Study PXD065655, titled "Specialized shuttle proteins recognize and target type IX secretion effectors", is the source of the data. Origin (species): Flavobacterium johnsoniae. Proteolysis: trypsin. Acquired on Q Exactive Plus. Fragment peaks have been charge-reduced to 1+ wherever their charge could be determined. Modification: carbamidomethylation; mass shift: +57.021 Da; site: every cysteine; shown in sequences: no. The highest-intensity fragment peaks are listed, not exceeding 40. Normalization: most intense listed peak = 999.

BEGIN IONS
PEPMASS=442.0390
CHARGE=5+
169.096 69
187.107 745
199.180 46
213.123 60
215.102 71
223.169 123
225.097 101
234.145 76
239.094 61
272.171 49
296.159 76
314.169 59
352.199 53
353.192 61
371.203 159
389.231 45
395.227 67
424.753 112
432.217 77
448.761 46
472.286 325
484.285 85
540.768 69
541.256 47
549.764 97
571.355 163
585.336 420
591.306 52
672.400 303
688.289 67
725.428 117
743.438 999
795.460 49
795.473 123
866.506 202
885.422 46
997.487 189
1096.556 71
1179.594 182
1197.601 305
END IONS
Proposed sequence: DVVSHEFFHIVTPLTIHSK
ID confidence: 0.99
Modified residues: none
Calculated monoisotopic mass: 2205.1582 Da
Order taken from the database: D1-V2, S4-H9, I10-V11, P13-L14, S18-K19
Interpreted peaks: [(187.107, "a2"), (215.102, "b2"), (234.145, "y2"), (296.159, "b3-H2O"), (314.169, "b3"), (352.199, "int. TIH"), (353.192, "y3-H2O"), (371.203, "y3"), (389.231, "y7-H2O 2+"), (448.761, "y8 2+"), (484.285, "y4"), (549.764, "b9 2+"), (585.336, "y5"), (795.473, "y7")]